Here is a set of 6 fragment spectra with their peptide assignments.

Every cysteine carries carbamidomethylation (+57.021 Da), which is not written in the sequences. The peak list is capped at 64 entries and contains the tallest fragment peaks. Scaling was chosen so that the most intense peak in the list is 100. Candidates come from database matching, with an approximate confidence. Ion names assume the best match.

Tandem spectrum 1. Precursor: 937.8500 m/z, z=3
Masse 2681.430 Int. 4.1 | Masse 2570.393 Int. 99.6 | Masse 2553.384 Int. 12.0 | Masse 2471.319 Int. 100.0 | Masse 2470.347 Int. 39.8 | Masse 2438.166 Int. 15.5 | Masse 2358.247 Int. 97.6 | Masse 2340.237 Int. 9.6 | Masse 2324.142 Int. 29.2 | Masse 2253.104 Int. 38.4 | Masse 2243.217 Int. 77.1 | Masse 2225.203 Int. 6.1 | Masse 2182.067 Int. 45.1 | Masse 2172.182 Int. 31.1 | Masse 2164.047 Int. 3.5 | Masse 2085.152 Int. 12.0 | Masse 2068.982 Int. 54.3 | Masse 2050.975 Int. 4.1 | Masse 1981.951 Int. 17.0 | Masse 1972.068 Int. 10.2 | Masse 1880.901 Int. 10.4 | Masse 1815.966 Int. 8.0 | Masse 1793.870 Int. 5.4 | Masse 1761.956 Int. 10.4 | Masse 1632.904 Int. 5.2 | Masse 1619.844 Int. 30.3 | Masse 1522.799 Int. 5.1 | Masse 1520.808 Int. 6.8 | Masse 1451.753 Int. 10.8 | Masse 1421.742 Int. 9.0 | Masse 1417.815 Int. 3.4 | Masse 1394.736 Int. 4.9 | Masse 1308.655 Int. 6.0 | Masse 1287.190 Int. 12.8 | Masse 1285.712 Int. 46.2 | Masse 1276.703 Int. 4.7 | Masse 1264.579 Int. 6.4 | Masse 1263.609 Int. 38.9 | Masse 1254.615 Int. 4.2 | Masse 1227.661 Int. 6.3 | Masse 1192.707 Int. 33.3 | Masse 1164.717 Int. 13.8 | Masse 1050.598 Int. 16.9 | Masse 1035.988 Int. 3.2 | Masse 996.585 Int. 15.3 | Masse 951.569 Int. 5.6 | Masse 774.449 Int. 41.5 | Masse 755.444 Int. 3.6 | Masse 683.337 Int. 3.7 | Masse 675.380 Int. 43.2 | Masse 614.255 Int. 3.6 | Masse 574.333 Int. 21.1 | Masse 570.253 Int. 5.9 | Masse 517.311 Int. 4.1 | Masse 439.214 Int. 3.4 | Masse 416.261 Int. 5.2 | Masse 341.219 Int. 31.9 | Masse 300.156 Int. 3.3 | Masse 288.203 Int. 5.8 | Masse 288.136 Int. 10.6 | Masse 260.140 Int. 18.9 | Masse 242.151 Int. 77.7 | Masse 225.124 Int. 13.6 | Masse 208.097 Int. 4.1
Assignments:
225.124: b2-NH3
242.151: b2
300.156: internal LDA
341.219: b3
416.261: y4
517.311: y5
574.333: y6
675.380: y7
774.449: y8
996.585: b9
1050.598: y10
1164.717: a11
1192.707: b11
1227.661: y25-NH3(2+)
1276.703: y26-H2O(2+)
1285.712: y26(2+)
1394.736: y14
1417.815: b14
1451.753: y15
1522.799: y16
1619.844: y17
1632.904: b17
1761.956: b18
1815.966: y19
1972.068: y20
2085.152: y21
2172.182: y22
2225.203: y23-H2O
2243.217: y23
2340.237: y24-H2O
2358.247: y24
2471.319: y25
2553.384: y26-NH3
2570.393: y26
2681.430: y27-NH3
Matches:
* LQVLDASLRPVPAGGTGELYVTGTGLAR: 99%
PTMs: none
Organism: Streptomyces rimosus

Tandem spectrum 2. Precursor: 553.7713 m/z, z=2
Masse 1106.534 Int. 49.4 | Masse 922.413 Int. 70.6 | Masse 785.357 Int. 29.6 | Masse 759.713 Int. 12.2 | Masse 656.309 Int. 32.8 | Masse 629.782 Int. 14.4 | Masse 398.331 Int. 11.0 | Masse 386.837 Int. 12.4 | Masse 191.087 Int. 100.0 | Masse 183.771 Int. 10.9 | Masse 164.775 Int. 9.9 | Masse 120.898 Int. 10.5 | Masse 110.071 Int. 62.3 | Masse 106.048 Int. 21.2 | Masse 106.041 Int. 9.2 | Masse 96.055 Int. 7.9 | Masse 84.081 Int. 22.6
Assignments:
110.071: immonium H
656.309: y6
785.357: y7
922.413: y8
1106.534: precursor
Matches:
* ALHEHDATGR: 90%
PTMs: none
Organism: Streptomyces rimosus

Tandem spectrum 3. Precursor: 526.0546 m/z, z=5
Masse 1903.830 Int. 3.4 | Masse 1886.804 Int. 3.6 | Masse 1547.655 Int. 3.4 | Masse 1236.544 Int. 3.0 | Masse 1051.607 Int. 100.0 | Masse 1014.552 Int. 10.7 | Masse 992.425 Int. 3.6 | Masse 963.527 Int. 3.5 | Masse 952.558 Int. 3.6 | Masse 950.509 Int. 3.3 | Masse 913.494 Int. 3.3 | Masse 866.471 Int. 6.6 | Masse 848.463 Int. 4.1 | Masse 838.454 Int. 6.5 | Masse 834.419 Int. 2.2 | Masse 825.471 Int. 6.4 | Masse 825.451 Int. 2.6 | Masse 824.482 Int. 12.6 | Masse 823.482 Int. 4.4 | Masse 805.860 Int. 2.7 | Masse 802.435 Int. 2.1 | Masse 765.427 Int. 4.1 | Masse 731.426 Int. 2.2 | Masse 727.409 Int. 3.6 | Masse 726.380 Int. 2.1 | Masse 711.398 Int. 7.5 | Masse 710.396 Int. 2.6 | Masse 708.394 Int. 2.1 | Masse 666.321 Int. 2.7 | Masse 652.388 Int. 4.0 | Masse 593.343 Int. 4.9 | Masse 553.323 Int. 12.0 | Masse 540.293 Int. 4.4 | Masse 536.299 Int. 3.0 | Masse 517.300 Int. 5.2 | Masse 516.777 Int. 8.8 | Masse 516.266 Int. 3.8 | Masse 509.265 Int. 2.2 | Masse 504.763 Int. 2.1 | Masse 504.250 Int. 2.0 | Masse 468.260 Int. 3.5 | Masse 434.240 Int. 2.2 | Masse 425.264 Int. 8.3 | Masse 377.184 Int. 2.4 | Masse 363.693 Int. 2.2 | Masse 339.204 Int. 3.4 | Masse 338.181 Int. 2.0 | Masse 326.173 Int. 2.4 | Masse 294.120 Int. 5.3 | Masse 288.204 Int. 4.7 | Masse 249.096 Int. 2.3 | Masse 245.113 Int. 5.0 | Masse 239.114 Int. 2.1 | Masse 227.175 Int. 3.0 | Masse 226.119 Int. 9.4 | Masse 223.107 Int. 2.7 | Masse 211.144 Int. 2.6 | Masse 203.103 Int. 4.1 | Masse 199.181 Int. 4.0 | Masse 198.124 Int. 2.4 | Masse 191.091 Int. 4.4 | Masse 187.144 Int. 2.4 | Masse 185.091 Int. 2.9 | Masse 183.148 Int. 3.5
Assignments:
288.204: y2
294.120: b2
425.264: y3
504.250: b4
536.299: y4-NH3
553.323: y4
652.388: y5
838.454: y7
1547.655: b13
1886.804: b16-NH3
1903.830: b16
Matches:
* (ac)-NHPLDAAHHHCQSLQDAVQHLR: 90%
PTMs: acetylation on the N-terminus
Organism: Streptomyces rimosus

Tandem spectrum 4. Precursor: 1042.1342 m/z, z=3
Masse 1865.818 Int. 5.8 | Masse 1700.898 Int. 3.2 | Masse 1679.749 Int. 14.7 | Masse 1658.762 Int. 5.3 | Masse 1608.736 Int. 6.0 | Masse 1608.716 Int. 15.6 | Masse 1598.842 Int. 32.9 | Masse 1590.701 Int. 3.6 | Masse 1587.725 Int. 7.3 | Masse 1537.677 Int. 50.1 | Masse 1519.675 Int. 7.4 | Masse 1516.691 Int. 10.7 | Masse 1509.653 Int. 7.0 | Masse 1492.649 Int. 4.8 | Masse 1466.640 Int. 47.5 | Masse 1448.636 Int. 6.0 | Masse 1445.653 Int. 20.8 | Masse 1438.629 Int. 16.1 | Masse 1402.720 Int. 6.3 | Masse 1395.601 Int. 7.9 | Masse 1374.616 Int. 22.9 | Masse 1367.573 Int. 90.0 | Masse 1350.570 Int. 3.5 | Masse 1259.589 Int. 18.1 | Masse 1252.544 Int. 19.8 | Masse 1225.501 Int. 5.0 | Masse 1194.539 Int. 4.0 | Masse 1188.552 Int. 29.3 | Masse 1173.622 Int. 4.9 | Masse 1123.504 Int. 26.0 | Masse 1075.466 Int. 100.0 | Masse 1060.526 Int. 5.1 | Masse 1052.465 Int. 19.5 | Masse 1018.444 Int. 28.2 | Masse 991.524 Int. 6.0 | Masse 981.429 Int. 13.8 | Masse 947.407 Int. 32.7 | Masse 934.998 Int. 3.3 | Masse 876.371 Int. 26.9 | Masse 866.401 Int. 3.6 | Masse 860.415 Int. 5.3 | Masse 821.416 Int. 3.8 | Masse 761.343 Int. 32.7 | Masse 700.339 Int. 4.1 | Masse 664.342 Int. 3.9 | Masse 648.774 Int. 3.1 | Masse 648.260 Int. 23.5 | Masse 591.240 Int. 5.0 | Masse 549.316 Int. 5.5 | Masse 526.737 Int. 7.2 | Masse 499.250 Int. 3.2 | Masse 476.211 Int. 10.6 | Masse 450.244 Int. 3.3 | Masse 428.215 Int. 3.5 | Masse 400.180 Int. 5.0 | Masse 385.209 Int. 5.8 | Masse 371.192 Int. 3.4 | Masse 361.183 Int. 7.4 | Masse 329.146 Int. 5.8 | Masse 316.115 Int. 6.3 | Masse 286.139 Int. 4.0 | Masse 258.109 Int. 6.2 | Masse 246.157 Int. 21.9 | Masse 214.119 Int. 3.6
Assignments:
214.119: b3
246.157: y2
258.109: internal DAA
286.139: internal DVA
316.115: internal AED
329.146: internal AAAD
361.183: y3
371.192: internal ADAL
450.244: b5
476.211: y4
526.737: b11(2+)
549.316: b6
591.240: y5
648.260: y6
664.342: b7
761.343: y7
866.401: b9
876.371: y8
947.407: y9
981.429: b10
1018.444: y10
1052.465: b11
1075.466: y11
1123.504: b12
1188.552: y12
1252.544: b13
1259.589: y13
1367.573: b14
1374.616: y14
1445.653: y15
1448.636: b15-H2O
1466.640: b15
1516.691: y16
1519.675: b16-H2O
1537.677: b16
1587.725: y17
1590.701: b17-H2O
1608.716: b17
1658.762: y18
1679.749: b18
1865.818: b20
Matches:
* AAAVHVDSDDAAEDVAAAADALGAADLGDDDAR: 99%
PTMs: none
Organism: Streptomyces rimosus

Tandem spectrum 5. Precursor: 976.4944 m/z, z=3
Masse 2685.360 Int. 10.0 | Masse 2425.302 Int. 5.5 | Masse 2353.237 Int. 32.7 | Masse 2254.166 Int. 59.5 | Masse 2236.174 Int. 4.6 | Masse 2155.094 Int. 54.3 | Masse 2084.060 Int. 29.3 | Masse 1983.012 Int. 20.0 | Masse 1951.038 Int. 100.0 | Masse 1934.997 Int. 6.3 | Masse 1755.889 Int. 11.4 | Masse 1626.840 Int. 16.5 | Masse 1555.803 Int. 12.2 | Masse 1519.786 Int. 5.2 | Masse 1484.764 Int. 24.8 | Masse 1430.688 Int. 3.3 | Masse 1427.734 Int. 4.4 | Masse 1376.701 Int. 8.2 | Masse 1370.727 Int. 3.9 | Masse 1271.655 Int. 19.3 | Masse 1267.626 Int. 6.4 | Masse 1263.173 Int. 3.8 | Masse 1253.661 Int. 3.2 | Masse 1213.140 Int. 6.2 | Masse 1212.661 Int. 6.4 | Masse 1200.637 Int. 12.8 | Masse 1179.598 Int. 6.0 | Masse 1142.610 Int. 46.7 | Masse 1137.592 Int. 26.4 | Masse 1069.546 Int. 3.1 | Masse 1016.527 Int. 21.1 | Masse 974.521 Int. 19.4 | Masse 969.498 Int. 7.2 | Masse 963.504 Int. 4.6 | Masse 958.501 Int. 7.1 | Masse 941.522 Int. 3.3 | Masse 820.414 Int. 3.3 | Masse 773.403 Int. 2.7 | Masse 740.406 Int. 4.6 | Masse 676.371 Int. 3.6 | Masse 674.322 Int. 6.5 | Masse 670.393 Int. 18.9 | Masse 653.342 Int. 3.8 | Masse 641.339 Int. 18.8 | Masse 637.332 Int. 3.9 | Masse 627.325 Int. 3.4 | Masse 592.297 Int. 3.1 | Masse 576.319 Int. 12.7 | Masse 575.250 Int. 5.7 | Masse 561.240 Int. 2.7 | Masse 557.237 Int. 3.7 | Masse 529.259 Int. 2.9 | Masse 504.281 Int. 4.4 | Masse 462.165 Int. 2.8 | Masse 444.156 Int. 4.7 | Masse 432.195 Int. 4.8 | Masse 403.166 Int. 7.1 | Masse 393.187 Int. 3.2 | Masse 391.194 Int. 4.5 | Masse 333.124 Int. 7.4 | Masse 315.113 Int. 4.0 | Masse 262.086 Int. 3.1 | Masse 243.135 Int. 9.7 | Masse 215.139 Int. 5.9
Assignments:
215.139: a2
243.135: b2
262.086: internal CT
315.113: internal CTA-H2O
333.124: internal CTA
391.194: y3
403.166: b3
432.195: internal CTAV
462.165: internal ECTA
504.281: y4
557.237: b5-H2O
575.250: b5
627.325: y11-H2O(2+)
641.339: y5
674.322: b6
740.406: y6
963.504: y19(2+)
974.521: y8
1069.546: y22-NH3(2+)
1142.610: y10
1263.173: y26(2+)
1271.655: y11
1370.727: y12
1427.734: y13
1484.764: y14
1555.803: y15
1626.840: y16
1755.889: y17
1983.012: y20
2084.060: y21
2155.094: y22
2236.174: y23-H2O
2254.166: y23
2353.237: y24
2685.360: y27
Matches:
* LECTAVVATGGIEAAGGVEPAPHVHLTDR: 99%
PTMs: only the fixed ones
Organism: Streptomyces rimosus

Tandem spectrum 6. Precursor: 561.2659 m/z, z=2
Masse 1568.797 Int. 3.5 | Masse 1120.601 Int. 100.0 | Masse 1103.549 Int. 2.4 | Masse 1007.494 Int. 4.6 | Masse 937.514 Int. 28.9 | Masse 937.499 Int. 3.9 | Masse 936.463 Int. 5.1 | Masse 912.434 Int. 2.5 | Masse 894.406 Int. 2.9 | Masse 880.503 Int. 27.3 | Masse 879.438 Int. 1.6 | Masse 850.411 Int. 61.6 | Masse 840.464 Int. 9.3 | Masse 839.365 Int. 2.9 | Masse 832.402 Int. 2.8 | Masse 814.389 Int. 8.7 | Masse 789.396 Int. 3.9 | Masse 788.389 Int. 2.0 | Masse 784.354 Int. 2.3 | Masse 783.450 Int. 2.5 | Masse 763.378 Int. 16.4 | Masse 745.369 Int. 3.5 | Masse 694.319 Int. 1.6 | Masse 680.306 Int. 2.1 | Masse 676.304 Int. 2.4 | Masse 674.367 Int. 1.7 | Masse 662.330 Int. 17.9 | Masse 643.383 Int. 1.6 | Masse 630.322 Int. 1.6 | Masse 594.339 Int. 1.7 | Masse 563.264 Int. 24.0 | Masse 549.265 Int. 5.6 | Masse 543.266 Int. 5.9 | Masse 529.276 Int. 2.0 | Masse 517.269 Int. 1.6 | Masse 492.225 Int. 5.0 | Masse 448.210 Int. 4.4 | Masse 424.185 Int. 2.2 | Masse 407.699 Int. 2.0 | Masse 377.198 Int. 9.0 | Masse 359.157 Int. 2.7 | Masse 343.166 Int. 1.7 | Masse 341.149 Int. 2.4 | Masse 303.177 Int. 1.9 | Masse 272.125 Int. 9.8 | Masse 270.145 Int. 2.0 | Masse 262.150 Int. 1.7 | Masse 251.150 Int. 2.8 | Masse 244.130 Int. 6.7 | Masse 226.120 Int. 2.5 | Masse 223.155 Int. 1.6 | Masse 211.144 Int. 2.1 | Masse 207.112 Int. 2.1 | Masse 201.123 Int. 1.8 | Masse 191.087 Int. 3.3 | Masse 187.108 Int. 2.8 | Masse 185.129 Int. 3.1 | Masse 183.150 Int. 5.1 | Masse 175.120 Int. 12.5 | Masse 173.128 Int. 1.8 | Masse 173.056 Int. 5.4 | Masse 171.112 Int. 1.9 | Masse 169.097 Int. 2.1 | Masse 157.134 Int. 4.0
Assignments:
173.056: b2
175.120: y1
244.130: a3
272.125: b3
341.149: b4-H2O
359.157: b4
377.198: y3
492.225: y4
563.264: y5
662.330: y6
745.369: y7-H2O
763.378: y7
832.402: y8-H2O
850.411: y8
Matches:
* DGVSTVADMAR: 99%
PTMs: none
Organism: Streptomyces rimosus

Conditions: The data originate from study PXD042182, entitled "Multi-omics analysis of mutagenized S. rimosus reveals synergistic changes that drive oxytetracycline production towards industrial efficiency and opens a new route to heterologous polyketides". Sample species: Streptomyces rimosus subsp. rimosus. Protein cleavage by trypsin. Acquired on Q Exactive HF. Processing: isotope clusters collapsed and converted to charge 1; other peaks left as measured.